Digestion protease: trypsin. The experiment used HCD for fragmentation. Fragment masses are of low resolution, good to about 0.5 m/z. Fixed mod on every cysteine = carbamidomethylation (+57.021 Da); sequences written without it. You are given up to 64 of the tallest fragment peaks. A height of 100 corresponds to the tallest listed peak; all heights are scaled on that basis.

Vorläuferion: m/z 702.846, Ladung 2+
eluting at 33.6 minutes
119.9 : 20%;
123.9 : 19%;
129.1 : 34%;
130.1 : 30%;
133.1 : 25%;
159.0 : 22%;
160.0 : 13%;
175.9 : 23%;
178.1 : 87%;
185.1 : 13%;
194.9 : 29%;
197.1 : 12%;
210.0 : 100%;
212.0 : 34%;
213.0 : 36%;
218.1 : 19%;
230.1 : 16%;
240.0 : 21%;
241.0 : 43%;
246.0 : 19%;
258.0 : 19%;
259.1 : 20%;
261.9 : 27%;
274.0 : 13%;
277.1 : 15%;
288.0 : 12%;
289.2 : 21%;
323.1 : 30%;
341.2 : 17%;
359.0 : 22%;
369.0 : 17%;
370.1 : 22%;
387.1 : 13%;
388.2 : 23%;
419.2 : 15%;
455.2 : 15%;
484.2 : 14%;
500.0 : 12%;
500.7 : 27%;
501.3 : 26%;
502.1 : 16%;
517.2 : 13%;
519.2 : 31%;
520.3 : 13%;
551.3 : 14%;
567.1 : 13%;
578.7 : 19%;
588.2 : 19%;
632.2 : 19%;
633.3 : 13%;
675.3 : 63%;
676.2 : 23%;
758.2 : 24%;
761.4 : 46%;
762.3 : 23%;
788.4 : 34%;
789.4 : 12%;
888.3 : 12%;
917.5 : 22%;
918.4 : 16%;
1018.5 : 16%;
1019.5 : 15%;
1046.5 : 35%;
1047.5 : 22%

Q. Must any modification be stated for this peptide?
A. No modification to report.

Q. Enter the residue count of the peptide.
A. Its length is 13 residues.

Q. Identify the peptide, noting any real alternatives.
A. ETQEEISAEVAAK (high)

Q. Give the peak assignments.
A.
129.1  y1-H2O
213.0  b2-H2O
218.1  y2
289.2  y3
359.0  b3
388.2  y4
517.2  y5
588.2  y6
675.3  y7
676.2  y7 iso1
788.4  y8
789.4  y8 iso1
888.3  b8
917.5  y9
918.4  y9 iso1
1046.5  y10
1047.5  y10 iso1

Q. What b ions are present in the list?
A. b3 and b8.

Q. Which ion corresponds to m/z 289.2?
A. The annotation at m/z 289.2 is y3, which stands for the last 3 residues (AAK), charge 1+.

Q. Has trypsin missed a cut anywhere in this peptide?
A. No site was missed.

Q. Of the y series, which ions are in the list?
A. y2, y3, y4, y5, y6, y7, y8, y9 and y10.